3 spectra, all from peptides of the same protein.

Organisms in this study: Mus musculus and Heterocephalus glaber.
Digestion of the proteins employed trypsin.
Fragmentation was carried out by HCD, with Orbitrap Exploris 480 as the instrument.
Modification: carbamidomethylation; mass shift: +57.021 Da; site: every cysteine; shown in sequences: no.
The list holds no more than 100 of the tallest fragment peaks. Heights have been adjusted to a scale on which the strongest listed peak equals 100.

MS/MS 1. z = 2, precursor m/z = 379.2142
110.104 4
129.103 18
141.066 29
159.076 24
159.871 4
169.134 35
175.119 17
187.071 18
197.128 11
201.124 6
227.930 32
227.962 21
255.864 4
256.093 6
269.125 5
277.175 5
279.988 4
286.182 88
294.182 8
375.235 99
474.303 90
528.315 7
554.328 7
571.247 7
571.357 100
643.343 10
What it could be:
* ADPVSLR - 0.95
Ion assignments:
- a2+, 159.08
- internal PV-CO, 169.13
- y1+, 175.12
- b2+, 187.07
- internal PV, 197.13
- internal SL, 201.12
- y5-H2O++, 277.18
- y5++, 286.18
- y3+, 375.24
- y4+, 474.30
- y5-NH3+, 554.33
- y5+, 571.36

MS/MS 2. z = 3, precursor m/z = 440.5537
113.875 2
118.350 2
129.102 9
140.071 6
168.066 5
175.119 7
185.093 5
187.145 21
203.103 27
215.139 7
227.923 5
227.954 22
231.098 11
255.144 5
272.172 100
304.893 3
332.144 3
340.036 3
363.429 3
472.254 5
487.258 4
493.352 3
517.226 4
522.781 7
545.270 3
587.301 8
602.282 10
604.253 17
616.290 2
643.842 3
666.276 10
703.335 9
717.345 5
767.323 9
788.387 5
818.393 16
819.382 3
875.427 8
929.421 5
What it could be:
* TETLSSGKEDPR - 0.99
Ion assignments:
- y1+, 175.12
- internal TL-CO, 187.15
- a2+, 203.10
- internal TL, 215.14
- b2+, 231.10
- y2-NH3+, 255.14
- y2+, 272.17
- b3+, 332.14
- y10++, 545.27
- y7+, 788.39
- y8+, 875.43

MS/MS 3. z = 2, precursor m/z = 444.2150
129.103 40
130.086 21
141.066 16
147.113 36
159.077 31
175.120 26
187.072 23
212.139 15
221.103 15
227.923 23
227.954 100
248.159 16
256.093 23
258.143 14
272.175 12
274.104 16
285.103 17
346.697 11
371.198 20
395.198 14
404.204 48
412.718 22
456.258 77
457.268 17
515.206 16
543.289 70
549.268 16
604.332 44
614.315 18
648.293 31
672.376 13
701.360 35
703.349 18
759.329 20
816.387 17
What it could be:
* ADSASPSPR - 0.99
Ion assignments:
- a2+, 159.08
- y1+, 175.12
- b2+, 187.07
- b3-H2O+, 256.09
- y2+, 272.18
- b3+, 274.10
- y4+, 456.26
- y5+, 543.29
- y7+, 701.36
- y8+, 816.39

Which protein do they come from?
G protein-regulated inducer of neurite outgrowth 1 (Gprin1, Q3UNH4, Mus musculus).

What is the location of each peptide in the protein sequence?
ADPVSLR (357-363), TETLSSGKEDPR (389-400), ADSASPSPR (616-624).

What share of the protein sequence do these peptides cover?
Coverage: 28 of 932 residues, 3%.